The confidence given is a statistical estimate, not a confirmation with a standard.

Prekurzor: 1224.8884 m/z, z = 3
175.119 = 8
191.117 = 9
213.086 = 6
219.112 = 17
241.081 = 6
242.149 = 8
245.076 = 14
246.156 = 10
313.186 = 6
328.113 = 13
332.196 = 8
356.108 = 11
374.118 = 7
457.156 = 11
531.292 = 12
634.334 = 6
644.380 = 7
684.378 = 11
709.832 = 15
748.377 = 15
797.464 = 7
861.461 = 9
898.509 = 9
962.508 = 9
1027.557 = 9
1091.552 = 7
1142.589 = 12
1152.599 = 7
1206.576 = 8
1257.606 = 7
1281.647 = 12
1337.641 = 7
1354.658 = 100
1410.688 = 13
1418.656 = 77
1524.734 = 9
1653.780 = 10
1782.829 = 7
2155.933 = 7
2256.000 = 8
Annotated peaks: 175.119: y1, 191.117: a2, 213.086: internal-PD, 219.112: b2, 242.149: internal-LQ, 245.076: internal-ED, 246.156: y2, 313.186: internal-LQA, 328.113: internal-PDD, 332.196: b3, 356.108: internal-EED-H2O, 374.118: internal-EED, 457.156: internal-PDDE, 531.292: b5, 634.334: y5, 644.380: b6, 684.378: y6-CH4SO, 709.832: y12 2+, 748.377: y6, 797.464: y7-CH4SO, 861.461: y7, 898.509: y8-CH4SO, 962.508: y8, 1027.557: y9-CH4SO, 1091.552: y9, 1152.599: b10, 1206.576: y10, 1257.606: y11-CH4SO, 1281.647: b11, 1354.658: y12-CH4SO, 1410.688: b12, 1418.656: y12, 1524.734: b13, 1653.780: b14, 1782.829: b15, 2155.933: b18
Top hit: AFLQAILEHEEENEEEDEVPDDETLNQM(ox)IAR
Chance of being right: 0.99
Modified residues: oxidation on M28 | Precursor error: +0.3 ppm | Bond coverage: 20 of 30 | Source protein: SWI/SNF-related matrix-associated actin-dependent regulator of chromatin subfamily A member 2 (SMARCA2, P51531) | Residues: 1215-1245 | Stretches of unproven order: A1-F2, Q4-A5, L7-E10, E16-E18, P20-D21, Q27-I29

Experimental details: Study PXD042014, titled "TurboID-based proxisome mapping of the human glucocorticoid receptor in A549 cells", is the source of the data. Species of origin: Homo sapiens. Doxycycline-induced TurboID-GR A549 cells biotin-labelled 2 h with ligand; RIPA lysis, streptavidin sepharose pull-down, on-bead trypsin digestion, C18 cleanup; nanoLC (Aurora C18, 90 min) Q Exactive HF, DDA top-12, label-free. Digest: trypsin. Instrument and fragmentation method: Q Exactive HF, HCD.